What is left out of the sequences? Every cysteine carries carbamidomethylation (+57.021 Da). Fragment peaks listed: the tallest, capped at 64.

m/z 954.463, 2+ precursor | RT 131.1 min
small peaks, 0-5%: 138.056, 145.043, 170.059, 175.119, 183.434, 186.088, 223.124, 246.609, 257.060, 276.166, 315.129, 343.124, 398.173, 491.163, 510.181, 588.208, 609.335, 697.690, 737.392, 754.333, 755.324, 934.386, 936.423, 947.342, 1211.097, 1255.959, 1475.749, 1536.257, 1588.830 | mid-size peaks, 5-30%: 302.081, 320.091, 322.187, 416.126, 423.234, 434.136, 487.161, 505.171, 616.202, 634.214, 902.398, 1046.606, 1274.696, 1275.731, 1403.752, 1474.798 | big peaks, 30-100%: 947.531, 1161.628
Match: [Carbamyl]-M[Oxidation]ENAELDVPIQSVFTR
Conf.: almost certain
Close rivals: nothing close
Intensity explained: 69%
Organism: Homo sapiens
Stretches of unproven order: M1-E2, P9-I10, S12-V13
Fragment annotation: y8 = 947.531, y10 = 1161.628, y9 = 1046.606, y12 = 1403.752, y3 = 423.234, b3-18 = 416.126, b4-18 = 487.161, b2 = 320.091, y13 = 1474.798, b4 = 505.171, b3 = 434.136, b2-18 = 302.081, b5-18 = 616.202, b5 = 634.214, y5 = 609.335, y2 = 276.166, y1 = 175.119, y14 = 1588.830, y6 = 737.392, internal ENA = 315.129, internal NA = 186.088

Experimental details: Species of origin: Homo sapiens. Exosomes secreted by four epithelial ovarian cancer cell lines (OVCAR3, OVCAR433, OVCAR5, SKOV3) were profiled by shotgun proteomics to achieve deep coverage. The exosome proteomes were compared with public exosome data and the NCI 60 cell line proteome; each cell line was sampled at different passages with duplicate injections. Sample details: strain: OVCAR433; material: exosomes from cell culture; health: epithelial ovarian cancer; method: Q Exactive LC-MS/MS. Digestion enzyme: trypsin. The fragmentation method was HCD.